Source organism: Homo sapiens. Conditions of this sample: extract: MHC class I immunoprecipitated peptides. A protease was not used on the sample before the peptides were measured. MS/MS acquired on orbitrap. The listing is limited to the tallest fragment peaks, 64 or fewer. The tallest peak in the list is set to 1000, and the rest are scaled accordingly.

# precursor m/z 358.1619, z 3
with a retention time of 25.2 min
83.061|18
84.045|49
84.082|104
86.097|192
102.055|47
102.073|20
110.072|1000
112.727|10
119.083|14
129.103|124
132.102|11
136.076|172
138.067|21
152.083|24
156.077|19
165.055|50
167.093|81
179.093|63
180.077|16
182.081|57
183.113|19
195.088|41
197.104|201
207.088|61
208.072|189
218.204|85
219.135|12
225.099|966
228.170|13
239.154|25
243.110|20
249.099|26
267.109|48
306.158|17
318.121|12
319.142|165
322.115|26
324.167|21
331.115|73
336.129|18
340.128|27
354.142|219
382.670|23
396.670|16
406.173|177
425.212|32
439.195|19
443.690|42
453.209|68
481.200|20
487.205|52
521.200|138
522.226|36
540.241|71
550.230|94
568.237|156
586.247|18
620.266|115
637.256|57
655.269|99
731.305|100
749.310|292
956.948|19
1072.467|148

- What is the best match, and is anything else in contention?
  VSHEVDSHY
Certainty: 0.99
Not ruled out: -

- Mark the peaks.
  H immonium 110.072, y6 749.310, SHE internal 354.142, y3 406.173, Y immonium 136.076, y2 319.142, prec 1072.467, y4 521.200, y5 620.266, y6-H2O 731.305, b4 453.209, y1 182.081, y8(2+) 487.205, E-H2O immonium 84.045, E immonium 102.055, y7(2+) 443.690, a4 425.212, DSH internal 340.128, DSH-H2O internal 322.115, b3 324.167, VDSH internal 439.195, SHE-H2O internal 336.129, b3-H2O 306.158

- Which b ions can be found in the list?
  b3 and b4.

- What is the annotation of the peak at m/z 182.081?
  m/z 182.081: y1, the last residue (Y), charge 1+.

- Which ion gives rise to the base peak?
  Ion: H immonium. m/z: 110.072. Corresponds to the immonium ion of histidine.